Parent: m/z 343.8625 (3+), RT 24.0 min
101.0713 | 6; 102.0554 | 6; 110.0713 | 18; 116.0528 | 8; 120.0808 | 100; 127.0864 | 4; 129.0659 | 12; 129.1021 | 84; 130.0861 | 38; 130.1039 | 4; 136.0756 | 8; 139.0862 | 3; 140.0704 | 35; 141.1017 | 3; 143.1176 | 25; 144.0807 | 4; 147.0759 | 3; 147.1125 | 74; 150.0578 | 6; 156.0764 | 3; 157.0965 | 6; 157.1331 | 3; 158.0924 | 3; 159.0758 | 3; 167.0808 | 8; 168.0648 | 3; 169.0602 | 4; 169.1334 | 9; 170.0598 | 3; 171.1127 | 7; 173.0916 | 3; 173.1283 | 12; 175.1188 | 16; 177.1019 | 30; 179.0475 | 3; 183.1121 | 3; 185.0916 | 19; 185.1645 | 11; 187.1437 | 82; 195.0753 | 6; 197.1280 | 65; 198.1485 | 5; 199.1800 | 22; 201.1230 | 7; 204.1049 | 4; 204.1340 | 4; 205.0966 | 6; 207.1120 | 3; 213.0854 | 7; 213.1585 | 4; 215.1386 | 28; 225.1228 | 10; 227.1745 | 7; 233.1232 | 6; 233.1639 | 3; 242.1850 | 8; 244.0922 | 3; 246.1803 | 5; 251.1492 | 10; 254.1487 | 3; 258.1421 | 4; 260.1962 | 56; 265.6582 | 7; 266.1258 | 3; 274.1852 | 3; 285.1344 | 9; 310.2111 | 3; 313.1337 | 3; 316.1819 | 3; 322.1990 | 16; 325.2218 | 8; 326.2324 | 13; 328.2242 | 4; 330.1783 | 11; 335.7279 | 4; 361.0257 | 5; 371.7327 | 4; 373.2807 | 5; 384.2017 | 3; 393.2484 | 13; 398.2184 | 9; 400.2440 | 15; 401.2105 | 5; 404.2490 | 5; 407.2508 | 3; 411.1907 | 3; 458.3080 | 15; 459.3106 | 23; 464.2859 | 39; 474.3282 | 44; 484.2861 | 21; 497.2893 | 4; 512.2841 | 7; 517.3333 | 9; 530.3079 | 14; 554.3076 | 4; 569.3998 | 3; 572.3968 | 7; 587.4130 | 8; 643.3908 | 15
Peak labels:
| m/z | ion |
|---|---|
| 147.11 | y1 +K |
| 246.18 | y2 +V |
| 393.25 | y3 +F |
| 197.13 | y3++ |
| 530.31 | y4 +H |
| 265.66 | y4++ |
| 643.39 | y5 +L |
| 322.20 | y5++ |
| 371.73 | y6++ +V |
| 400.24 | y7++ +G |
| 129.10 | y1-H2O |
| 130.09 | y1-NH3 |
| 213.09 | b2-H2O |
| 102.06 | a1 |
| 258.14 | internal TGV |
| 384.20 | internal HFV |
| 398.22 | internal LHF |
| 497.29 | internal VLHF |
| 110.07 | H immonium |
| 120.08 | F immonium |
| 130.10 | y1-H2O isotope |
Candidate: ETGVLHFVK
How sure: secure
Mods: none | Elemental formula: C48H76N12O13 | Backbone bonds with an ion: 7 of 8 | Neutral mass: 1028.566 Da

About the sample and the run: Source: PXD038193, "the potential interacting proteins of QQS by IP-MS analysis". This one is from Arabidopsis thaliana. Recorded for this sample: material: anthers; time: flower stage 12-15; genotype: QQS overexpression (35S:QQS-Flag); extract: anti-FLAG immunoprecipitation. Proteins were cut into peptides with trypsin. Instrument: LTQ, HCD.